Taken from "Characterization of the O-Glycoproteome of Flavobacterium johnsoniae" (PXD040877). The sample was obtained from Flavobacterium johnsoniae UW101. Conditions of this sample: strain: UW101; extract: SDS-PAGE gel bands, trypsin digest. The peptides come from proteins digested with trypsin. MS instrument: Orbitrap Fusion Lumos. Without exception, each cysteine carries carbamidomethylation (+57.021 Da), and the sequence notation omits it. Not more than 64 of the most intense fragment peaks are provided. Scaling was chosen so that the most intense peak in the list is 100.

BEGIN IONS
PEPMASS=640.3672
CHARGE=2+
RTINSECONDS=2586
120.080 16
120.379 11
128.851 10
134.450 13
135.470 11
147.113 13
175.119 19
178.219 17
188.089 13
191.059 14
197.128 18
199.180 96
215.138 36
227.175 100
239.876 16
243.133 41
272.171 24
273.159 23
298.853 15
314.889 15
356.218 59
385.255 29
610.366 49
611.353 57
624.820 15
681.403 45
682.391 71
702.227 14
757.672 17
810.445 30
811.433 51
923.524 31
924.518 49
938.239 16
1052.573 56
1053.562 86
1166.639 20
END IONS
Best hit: ILELEAPQ[+0.9840]LPR, highly likely, 95%
Calculated mass: 1278.7184 Da
Explained intensity: 61%
Bonds covered: 9 of 10
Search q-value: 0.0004
Protein's organism: Flavobacterium johnsoniae
Peak annotations: 175.119 [y1]; 272.171 [y2]; 385.255 [y3]; 611.353 [y5]; 682.391 [y6]; 811.433 [y7]; 924.518 [y8]; 1053.562 [y9]; 1166.639 [y10]; 227.175 [b2]; 356.218 [b3]; 199.180 [a2]; 215.138 [int. LE-28]; 243.133 [int. LE]